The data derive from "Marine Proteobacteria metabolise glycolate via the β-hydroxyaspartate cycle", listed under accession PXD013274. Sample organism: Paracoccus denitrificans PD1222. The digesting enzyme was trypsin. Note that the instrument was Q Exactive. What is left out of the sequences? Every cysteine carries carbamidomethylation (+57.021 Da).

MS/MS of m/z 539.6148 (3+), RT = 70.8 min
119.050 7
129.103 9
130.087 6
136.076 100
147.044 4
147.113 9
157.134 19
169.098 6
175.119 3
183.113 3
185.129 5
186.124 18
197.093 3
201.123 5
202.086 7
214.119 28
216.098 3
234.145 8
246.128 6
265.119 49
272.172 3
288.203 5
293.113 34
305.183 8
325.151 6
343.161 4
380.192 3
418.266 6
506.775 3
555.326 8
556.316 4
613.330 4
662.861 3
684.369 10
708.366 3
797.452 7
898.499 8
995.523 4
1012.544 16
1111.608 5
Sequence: YEVNVNTLEHLASK (0.99)
Theoretical neutral mass: 1615.8206 Da | Mass error: +1.2 ppm | Intensity explained: 88% | Source protein: Multifunctional fusion protein (cysC, A1BAB6) | Location: 378-391 | Stretches of unproven order: Y1-E2
Peak labels:
129.103,y1-H2O
130.087,y1-NH3
136.076,immonium Y
147.113,y1
157.134,int LA-CO
185.129,int LA
186.124,int VN-CO
201.123,y4-NH3(2+)
214.119,int VN
216.098,int NT
234.145,y2
265.119,a2
293.113,b2
305.183,y3
325.151,int EVN-H2O
343.161,int EVN
380.192,int LEH
418.266,y4
506.775,y9(2+)
555.326,y5
613.330,y11(2+)
662.861,y12(2+)
684.369,y6
797.452,y7
898.499,y8
995.523,y9-NH3
1012.544,y9
1111.608,y10